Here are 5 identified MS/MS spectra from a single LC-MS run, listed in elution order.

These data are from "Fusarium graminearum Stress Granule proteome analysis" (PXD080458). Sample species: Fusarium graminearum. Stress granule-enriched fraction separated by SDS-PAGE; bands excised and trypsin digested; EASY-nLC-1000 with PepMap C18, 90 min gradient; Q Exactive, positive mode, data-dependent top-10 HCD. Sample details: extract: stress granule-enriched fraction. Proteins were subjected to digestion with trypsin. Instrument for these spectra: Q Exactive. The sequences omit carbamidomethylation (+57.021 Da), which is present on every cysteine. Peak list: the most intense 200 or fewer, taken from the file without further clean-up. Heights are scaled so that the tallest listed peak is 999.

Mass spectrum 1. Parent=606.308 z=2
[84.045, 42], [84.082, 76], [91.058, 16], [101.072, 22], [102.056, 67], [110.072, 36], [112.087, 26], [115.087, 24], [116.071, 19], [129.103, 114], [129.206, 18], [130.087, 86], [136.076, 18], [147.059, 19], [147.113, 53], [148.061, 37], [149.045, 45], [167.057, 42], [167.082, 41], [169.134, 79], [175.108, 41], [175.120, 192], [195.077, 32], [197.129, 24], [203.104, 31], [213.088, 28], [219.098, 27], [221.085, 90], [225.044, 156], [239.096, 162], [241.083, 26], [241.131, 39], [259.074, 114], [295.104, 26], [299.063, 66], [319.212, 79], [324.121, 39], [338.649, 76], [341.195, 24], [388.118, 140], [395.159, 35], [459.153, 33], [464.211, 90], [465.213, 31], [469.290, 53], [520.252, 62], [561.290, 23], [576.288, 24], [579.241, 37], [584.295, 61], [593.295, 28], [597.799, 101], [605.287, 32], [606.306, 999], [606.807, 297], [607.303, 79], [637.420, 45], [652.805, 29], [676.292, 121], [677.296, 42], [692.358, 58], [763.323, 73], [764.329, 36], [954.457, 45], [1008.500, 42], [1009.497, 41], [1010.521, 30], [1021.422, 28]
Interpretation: TRFDVHGSHR (prob. 0.90)
PTMs: none; Elemental formula: C51H78N20O15; Theoretical neutral mass: 1210.5956 Da
Peak assignments: 110.072 is imm(H), 112.087 is imm(R-NH3), 175.120 is y1, 241.131 is b2-NH3, 520.252 is b4, 593.295 is y5, 597.799 is prec-NH3(2+), 606.306 is prec(2+), 606.807 is prec(2+) isotope, 692.358 is y6, 954.457 is y8

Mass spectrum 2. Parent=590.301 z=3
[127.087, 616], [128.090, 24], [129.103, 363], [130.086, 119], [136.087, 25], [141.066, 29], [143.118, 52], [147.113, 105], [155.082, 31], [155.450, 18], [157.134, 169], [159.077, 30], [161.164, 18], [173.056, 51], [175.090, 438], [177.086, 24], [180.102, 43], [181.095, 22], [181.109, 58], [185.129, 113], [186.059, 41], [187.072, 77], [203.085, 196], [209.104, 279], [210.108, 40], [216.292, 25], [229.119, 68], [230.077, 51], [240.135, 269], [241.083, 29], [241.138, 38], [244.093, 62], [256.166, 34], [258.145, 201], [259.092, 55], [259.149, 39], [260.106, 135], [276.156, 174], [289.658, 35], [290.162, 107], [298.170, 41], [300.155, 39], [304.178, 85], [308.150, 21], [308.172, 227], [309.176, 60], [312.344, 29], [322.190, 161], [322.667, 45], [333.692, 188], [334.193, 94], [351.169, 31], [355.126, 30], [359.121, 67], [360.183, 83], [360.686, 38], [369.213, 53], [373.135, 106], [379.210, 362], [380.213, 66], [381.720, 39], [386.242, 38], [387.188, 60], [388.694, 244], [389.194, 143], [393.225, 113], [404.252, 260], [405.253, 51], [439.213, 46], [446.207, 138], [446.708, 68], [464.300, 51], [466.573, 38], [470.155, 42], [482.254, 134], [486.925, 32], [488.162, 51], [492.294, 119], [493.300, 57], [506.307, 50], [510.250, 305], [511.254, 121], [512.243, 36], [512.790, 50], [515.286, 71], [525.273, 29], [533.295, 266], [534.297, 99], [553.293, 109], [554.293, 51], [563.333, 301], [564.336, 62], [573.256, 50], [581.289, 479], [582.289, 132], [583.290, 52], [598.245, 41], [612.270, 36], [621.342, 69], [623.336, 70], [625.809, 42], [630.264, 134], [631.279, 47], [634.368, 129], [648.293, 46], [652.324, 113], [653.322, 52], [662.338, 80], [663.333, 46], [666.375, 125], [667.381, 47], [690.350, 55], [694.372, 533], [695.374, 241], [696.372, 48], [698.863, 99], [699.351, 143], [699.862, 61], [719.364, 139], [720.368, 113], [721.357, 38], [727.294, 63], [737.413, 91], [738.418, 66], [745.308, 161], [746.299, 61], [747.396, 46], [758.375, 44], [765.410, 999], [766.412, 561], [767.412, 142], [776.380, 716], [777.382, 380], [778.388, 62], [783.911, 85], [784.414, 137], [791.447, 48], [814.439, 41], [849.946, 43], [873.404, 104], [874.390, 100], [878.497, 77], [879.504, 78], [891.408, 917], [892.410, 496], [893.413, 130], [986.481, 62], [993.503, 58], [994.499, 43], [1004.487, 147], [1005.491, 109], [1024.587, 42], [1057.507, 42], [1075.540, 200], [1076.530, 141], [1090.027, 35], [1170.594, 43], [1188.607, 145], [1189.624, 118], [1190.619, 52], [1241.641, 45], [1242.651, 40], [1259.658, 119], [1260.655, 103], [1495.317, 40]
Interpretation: AMGIHAIAIDGGEEKEK (prob. 0.99)
PTMs: none; Elemental formula: C75H125N21O26S; Theoretical neutral mass: 1767.8825 Da
Peak assignments: 129.103 is y1-H2O, 130.086 is y1-NH3, 147.113 is y1, 157.134 is internal-AI-CO, 159.077 is internal-GE-CO, 173.056 is internal-DG, 175.090 is a2, 181.109 is internal-HA-CO, 185.129 is internal-AI, 187.072 is internal-GE, 203.085 is b2, 209.104 is internal-HA, 210.108 is internal-HA isotope, 229.119 is internal-ID, 230.077 is internal-DGG, 241.083 is internal-EE-H2O, 244.093 is internal-GGE, 256.166 is internal-AIA, 258.145 is y2-H2O, 259.092 is internal-EE, 259.149 is y2-H2O isotope, 260.106 is b3, 276.156 is y2, 300.155 is internal-AID, 308.172 is internal-GIH, 309.176 is internal-GIH isotope, 322.190 is internal-IHA, 322.667 is y5-H2O(2+), 359.121 is internal-DGGE, 360.183 is y6(2+), 360.686 is y6(2+) isotope, 373.135 is internal-GGEE, 379.210 is internal-GIHA, 380.213 is internal-GIHA isotope, 386.242 is y3-H2O, 387.188 is internal-EEK, 388.694 is y7(2+), 389.194 is y7(2+) isotope, 393.225 is internal-HAIA, 404.252 is y3, 405.253 is y3 isotope, 439.213 is internal-MGIH, 446.207 is y8(2+), 446.708 is y8(2+) isotope, 482.254 is a5, 510.250 is b5, 511.254 is b5 isotope, 515.286 is y4-H2O, 533.295 is y4, 534.297 is y4 isotope, 553.293 is a6, 554.293 is a6 isotope, 581.289 is b6, 582.289 is b6 isotope, 583.290 is b6 2nd isotope, 662.338 is y5, 666.375 is a7, 667.381 is a7 isotope, 690.350 is y13-NH3(2+), 694.372 is b7, 695.374 is b7 isotope, 696.372 is b7 2nd isotope, 698.863 is y13(2+), 719.364 is y6, 720.368 is y6 isotope, 737.413 is a8, 738.418 is a8 isotope, 747.396 is b8-H2O, 758.375 is y7-H2O, 765.410 is b8, 766.412 is b8 isotope, 767.412 is b8 2nd isotope, 776.380 is y7, 777.382 is y7 isotope, 778.388 is y7 2nd isotope, 783.911 is y15(2+), 784.414 is y15(2+) isotope, 873.404 is y8-H2O, 878.497 is b9, 879.504 is b9 isotope, 891.408 is y8, 892.410 is y8 isotope, 893.413 is y8 2nd isotope, 986.481 is y9-H2O, 1004.487 is y9, 1005.491 is y9 isotope, 1170.594 is y11-H2O, 1188.607 is y11, 1241.641 is y12-H2O, 1242.651 is y12-H2O isotope, 1259.658 is y12, 1260.655 is y12 isotope

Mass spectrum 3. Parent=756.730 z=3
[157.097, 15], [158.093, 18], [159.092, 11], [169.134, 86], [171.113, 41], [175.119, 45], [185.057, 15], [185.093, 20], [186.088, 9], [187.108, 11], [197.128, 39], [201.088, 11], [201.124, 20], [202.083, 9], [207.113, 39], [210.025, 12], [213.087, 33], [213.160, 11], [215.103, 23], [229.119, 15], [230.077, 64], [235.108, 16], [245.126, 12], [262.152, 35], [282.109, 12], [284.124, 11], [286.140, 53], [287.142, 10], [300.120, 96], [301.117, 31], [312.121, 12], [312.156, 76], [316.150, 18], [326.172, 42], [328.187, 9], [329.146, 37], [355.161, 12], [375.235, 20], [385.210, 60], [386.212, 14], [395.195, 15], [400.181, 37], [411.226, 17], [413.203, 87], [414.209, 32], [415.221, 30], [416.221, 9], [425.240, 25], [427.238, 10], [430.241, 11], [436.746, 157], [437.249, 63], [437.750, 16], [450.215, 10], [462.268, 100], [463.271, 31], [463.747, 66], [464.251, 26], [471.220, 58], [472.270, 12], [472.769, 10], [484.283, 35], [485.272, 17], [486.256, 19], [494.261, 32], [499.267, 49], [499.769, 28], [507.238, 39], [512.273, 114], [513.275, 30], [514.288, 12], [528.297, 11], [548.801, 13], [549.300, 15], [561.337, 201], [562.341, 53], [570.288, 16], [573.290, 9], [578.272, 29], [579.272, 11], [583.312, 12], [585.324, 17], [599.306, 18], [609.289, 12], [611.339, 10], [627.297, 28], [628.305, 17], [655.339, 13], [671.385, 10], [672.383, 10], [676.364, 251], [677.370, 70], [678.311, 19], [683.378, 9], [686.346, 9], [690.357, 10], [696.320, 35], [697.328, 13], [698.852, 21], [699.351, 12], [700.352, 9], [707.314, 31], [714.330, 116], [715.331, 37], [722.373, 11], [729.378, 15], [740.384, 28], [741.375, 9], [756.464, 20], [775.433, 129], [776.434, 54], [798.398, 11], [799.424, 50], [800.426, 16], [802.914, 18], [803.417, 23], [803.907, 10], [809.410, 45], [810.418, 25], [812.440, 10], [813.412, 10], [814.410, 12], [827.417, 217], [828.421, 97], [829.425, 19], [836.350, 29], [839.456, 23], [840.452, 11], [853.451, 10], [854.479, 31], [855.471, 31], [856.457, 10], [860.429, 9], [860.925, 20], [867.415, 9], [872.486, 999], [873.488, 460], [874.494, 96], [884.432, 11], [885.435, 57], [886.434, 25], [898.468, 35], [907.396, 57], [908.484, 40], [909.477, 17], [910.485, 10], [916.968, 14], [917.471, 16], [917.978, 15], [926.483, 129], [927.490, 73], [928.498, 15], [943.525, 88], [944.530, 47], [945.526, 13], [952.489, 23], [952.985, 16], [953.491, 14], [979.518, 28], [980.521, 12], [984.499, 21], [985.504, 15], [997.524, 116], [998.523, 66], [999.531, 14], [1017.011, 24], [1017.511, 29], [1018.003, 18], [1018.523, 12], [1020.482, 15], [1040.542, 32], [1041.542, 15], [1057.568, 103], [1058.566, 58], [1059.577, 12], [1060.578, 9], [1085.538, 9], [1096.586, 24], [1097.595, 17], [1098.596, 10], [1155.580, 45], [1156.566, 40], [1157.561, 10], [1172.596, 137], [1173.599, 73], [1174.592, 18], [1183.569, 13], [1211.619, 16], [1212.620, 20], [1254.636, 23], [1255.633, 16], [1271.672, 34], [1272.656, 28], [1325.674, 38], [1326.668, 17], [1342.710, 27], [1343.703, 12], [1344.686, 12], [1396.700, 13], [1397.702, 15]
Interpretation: SPDLVSDIVAVDNAPVDVSLSR (prob. 0.99)
PTMs: none; Elemental formula: C97H162N26O36; Theoretical neutral mass: 2267.1645 Da
Peak assignments: 157.097 is a2, 158.093 is y1-NH3, 169.134 is internal-PV-CO, 171.113 is internal-VA, 175.119 is y1, 185.093 is b2, 186.088 is internal-NA, 187.108 is internal-VS, 197.128 is internal-PV, 201.124 is internal-SL, 202.083 is internal-DN-CO, 213.087 is internal-PD, 213.160 is internal-LV, 215.103 is internal-VD, 229.119 is internal-DL, 230.077 is internal-DN, 245.126 is y2-NH3, 262.152 is y2, 282.109 is b3-H2O, 286.140 is internal-AVD, 287.142 is internal-AVD isotope, 300.120 is b3, 301.117 is internal-DNA, 312.156 is internal-PVD, 316.150 is internal-SDI, 326.172 is internal-PDL, 328.187 is internal-DLV, 329.146 is internal-VDN, 375.235 is y3, 385.210 is a4, 386.212 is a4 isotope, 395.195 is b4-H2O, 400.181 is internal-AVDN, 411.226 is internal-PVDV, 413.203 is b4, 414.209 is b4 isotope, 415.221 is internal-DLVS, 416.221 is internal-DLVS isotope, 425.240 is internal-PDLV, 436.746 is y8(2+), 437.249 is y8(2+) isotope, 437.750 is y8(2+) 2nd isotope, 462.268 is y4, 463.271 is y4 isotope, 472.270 is y9(2+), 472.769 is y9(2+) isotope, 494.261 is b5-H2O, 512.273 is b5, 513.275 is b5 isotope, 561.337 is y5, 562.341 is y5 isotope, 599.306 is b6, 611.339 is internal-PVDVSL, 627.297 is internal-PDLVSD, 628.305 is internal-PDLVSD isotope, 676.364 is y6, 677.370 is y6 isotope, 696.320 is b7-H2O, 697.328 is b7-H2O isotope, 714.330 is b7, 715.331 is b7 isotope, 775.433 is y7, 776.434 is y7 isotope, 799.424 is a8, 800.426 is a8 isotope, 809.410 is b8-H2O, 810.418 is b8-H2O isotope, 827.417 is b8, 828.421 is b8 isotope, 829.425 is b8 2nd isotope, 854.479 is y8-H2O, 872.486 is y8, 873.488 is y8 isotope, 874.494 is y8 2nd isotope, 926.483 is b9, 927.490 is b9 isotope, 928.498 is b9 2nd isotope, 943.525 is y9, 944.530 is y9 isotope, 945.526 is y9 2nd isotope, 979.518 is b10-H2O, 980.521 is b10-H2O isotope, 997.524 is b10, 998.523 is b10 isotope, 999.531 is b10 2nd isotope, 1040.542 is y10-NH3, 1041.542 is y10-NH3 isotope, 1057.568 is y10, 1058.566 is y10 isotope, 1059.577 is y10 2nd isotope, 1060.578 is y10 3rd isotope, 1096.586 is b11, 1097.595 is b11 isotope, 1098.596 is b11 2nd isotope, 1172.596 is y11, 1173.599 is y11 isotope, 1211.619 is b12, 1212.620 is b12 isotope, 1254.636 is y12-NH3, 1255.633 is y12-NH3 isotope, 1271.672 is y12, 1342.710 is y13, 1343.703 is y13 isotope, 1396.700 is b14, 1397.702 is b14 isotope

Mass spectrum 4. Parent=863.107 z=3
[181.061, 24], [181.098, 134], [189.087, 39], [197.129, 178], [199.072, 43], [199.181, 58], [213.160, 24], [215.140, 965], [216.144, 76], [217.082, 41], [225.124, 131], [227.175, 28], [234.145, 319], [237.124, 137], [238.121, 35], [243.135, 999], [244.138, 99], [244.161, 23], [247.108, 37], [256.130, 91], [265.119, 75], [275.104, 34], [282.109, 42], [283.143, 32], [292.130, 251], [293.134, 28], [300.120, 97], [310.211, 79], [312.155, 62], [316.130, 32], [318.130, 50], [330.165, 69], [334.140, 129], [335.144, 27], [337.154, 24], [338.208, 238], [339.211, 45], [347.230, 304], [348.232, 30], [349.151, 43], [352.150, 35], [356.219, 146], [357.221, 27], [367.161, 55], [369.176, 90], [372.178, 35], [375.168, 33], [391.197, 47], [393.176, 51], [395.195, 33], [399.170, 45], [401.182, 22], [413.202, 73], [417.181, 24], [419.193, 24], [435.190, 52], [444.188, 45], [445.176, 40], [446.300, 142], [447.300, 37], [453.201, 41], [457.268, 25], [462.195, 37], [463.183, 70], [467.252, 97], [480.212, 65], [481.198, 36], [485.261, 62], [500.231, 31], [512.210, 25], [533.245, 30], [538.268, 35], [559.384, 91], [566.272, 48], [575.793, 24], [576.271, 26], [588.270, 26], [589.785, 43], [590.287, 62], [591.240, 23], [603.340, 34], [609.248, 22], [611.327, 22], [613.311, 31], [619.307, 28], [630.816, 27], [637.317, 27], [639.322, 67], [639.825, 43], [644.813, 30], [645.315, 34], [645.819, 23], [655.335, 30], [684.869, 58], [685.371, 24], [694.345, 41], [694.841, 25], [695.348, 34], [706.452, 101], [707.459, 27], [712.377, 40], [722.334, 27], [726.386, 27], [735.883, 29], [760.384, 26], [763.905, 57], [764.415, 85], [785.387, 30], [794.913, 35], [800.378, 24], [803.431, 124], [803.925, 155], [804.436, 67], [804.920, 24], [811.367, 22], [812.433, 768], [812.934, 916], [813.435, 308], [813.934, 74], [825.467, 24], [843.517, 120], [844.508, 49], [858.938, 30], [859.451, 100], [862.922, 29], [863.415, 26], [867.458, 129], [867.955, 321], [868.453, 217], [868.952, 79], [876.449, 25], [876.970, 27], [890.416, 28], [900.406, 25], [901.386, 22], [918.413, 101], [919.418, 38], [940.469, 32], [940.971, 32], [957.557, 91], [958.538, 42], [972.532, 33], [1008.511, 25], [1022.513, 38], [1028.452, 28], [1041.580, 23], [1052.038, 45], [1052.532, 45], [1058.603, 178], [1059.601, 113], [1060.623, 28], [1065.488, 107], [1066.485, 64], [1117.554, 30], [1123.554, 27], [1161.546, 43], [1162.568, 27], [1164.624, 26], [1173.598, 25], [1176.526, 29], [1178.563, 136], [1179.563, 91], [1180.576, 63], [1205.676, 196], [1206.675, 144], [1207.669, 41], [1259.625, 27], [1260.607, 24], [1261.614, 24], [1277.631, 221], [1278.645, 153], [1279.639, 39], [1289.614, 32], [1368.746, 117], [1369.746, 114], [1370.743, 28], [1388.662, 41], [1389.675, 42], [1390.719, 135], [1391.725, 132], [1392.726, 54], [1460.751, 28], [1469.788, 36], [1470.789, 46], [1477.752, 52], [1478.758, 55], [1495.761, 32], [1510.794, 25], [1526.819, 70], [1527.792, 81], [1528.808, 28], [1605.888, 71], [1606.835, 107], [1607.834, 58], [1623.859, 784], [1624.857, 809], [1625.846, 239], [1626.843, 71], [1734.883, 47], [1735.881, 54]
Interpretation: ELLESTYQPGTYFTNHFLVLSK (prob. 0.99)
PTMs: none; Elemental formula: C121H179N27O36; Theoretical neutral mass: 2586.3006 Da
Peak assignments: 189.087 is internal-ST, 199.072 is internal-ES-H2O, 199.181 is internal-LL-CO, 213.160 is internal-LV, 215.140 is a2, 216.144 is a2 isotope, 217.082 is internal-ES, 225.124 is b2-H2O, 227.175 is internal-LL, 234.145 is y2, 237.124 is internal-TY-CO, 238.121 is internal-PGT-H2O, 243.135 is b2, 244.138 is b2 isotope, 247.108 is internal-TY-H2O, 256.130 is internal-PGT, 265.119 is internal-TY, 283.143 is internal-QPG, 292.130 is internal-YQ, 293.134 is internal-YQ isotope, 300.120 is internal-EST-H2O, 312.155 is internal-LES-H2O, 318.130 is internal-EST, 330.165 is internal-LES, 334.140 is internal-STY-H2O, 335.144 is internal-STY-H2O isotope, 338.208 is b3-H2O, 339.211 is b3-H2O isotope, 347.230 is y3, 348.232 is y3 isotope, 352.150 is internal-STY, 356.219 is b3, 357.221 is b3 isotope, 375.168 is internal-TYQ-H2O, 393.176 is internal-TYQ, 419.193 is internal-PGTY, 446.300 is y4, 447.300 is y4 isotope, 457.268 is a4, 467.252 is b4-H2O, 480.212 is internal-STYQ, 481.198 is internal-ESTY, 485.261 is b4, 559.384 is y5, 603.340 is y10(2+), 655.335 is b6-H2O, 684.869 is y11(2+), 685.371 is y11(2+) isotope, 706.452 is y6, 707.459 is y6 isotope, 726.386 is y12-H2O(2+), 763.905 is y13(2+), 803.431 is y14-H2O(2+), 803.925 is y14-NH3(2+), 812.433 is y14(2+), 812.934 is y14(2+) isotope, 813.435 is y14(2+) 2nd isotope, 813.934 is y14(2+) 3rd isotope, 843.517 is y7, 867.458 is y15-H2O(2+), 867.955 is y15-NH3(2+), 868.453 is y15-NH3(2+) isotope, 868.952 is y15-NH3(2+) 2nd isotope, 957.557 is y8, 1008.511 is y17(2+), 1041.580 is y9-NH3, 1052.038 is y18(2+), 1052.532 is y18(2+) isotope, 1058.603 is y9, 1059.601 is y9 isotope, 1205.676 is y10, 1206.675 is y10 isotope, 1207.669 is y10 2nd isotope, 1368.746 is y11, 1369.746 is y11 isotope, 1370.743 is y11 2nd isotope, 1469.788 is y12, 1470.789 is y12 isotope, 1526.819 is y13, 1606.835 is y14-NH3, 1607.834 is y14-NH3 isotope, 1623.859 is y14, 1624.857 is y14 isotope, 1734.883 is y15-NH3, 1735.881 is y15-NH3 isotope

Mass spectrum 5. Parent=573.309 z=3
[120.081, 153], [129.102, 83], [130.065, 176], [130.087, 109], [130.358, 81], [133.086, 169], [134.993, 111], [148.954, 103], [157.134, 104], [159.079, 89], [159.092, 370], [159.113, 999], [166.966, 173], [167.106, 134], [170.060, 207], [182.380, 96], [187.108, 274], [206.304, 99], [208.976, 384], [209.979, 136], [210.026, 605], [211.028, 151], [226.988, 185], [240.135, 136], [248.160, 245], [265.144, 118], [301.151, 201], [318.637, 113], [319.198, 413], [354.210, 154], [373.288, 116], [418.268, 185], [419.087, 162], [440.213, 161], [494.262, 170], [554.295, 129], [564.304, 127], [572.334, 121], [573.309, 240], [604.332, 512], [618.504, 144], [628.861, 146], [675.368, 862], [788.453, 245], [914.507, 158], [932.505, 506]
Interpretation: SVWTQALGSLADAVATK (prob. 0.99)
PTMs: none; Elemental formula: C76H124N20O25; Theoretical neutral mass: 1716.9046 Da
Peak assignments: 129.102 is y1-H2O, 130.087 is y1-NH3, 159.092 is imm(W), 159.113 is a2, 187.108 is b2, 248.160 is y2, 301.151 is internal-TQA, 319.198 is y3, 418.268 is y4, 573.309 is prec(3+), 604.332 is y6, 675.368 is y7, 788.453 is y8, 932.505 is y10